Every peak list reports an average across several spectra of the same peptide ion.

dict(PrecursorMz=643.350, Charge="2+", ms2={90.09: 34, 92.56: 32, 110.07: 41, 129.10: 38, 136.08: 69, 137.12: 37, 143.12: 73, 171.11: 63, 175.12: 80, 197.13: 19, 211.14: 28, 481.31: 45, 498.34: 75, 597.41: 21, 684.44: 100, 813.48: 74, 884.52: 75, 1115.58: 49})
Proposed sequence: VACGAAESVPLIR - confident
Formula: C55H96N16O17S
Theoretical neutral mass: 1284.6860 Da
Matched intensity: 74%
Bond coverage: 7 of 12
Stretches of unproven order: V1-A2, C3-A5, P10-I12
Interpreted peaks:
| m/z | ion |
|---|---|
| 143.12 | a2 |
| 171.11 | b2 |
| 175.12 | y1 |
| 197.13 | int(VP) |
| 211.14 | int(PL) |
| 481.31 | y4-NH3 |
| 498.34 | y4 |
| 597.41 | y5 |
| 684.44 | y6 |
| 813.48 | y7 |
| 884.52 | y8 |
| 1115.58 | y11 |

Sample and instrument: Species of origin: Escherichia coli. Peptide fragmentation: HCD.